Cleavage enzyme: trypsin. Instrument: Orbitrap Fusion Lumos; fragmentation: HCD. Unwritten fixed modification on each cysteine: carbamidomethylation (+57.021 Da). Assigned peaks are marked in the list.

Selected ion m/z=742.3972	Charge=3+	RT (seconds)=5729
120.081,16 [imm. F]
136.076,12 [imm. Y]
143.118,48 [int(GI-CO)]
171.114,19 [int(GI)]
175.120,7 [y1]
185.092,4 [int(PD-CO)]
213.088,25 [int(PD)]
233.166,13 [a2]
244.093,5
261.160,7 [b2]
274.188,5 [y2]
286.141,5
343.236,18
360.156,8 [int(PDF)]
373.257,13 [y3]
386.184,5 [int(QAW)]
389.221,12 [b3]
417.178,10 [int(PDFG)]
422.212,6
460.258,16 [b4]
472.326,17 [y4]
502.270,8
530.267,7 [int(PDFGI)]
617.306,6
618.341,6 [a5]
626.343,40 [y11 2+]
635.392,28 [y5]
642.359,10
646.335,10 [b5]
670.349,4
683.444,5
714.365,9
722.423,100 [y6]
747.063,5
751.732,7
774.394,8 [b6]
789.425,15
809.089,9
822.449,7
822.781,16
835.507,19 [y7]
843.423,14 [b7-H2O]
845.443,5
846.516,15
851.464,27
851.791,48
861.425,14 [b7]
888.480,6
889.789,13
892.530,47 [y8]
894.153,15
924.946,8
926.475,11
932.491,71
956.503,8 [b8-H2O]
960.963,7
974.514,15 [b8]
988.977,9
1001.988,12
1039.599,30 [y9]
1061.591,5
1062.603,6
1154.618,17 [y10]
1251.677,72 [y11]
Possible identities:
1. FIQAWQSLPDFGISYVVVR (0.99)
Elemental formula: C107H157N25O27; Theoretical neutral mass: 2224.1681 Da; Precursor error: +0.8 ppm; Share of listed intensity explained: 63%; Precursor neutral mass: 2224.170 Da; Order taken from the database: F1-I2